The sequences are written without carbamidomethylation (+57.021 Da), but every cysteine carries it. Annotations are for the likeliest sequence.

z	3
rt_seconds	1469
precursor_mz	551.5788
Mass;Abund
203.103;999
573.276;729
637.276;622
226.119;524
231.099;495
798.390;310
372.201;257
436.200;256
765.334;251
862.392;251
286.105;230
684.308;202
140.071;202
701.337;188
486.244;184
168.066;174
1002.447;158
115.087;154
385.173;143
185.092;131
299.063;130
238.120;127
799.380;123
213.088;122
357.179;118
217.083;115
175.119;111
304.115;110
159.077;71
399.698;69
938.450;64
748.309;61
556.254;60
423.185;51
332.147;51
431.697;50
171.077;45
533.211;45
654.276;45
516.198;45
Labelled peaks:
175.12,y1 +R
436.20,y4 +GGM(ox)
637.28,y6 +SN
765.33,y7 +Q
862.39,y8 +P
431.70,y8^2+
231.10,b2 +TE
332.15,b3 +T
372.20,y4-CH4SO
486.24,y5-CH4SO
533.21,y5-NH3
573.28,y6-CH4SO
701.34,y7-CH4SO
748.31,y7-NH3
798.39,y8-CH4SO
399.70,y8-CH4SO^2+
423.19,y8-NH3^2+
1002.45,y10-H2O
213.09,b2-H2O
516.20,b5-H2O
203.10,a2
159.08,int. GT
217.08,int. TD
226.12,int. PQ
286.11,int. TDS-H2O
304.12,int. TDS
Possible sequences:
#1 TETDSVGTPQSNGGM(ox)R, probability 90%
Molecular formula: C63H105N21O29S; Explained intensity: 79%; Bond coverage: 7 of 15; Taxon: Homo sapiens; Order taken from the database: T1-E2, D4-T8, S11-N12, G13-M15

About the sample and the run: Derived from Homo sapiens. Proteolysis was carried out with trypsin. Fragmentation was done with HCD.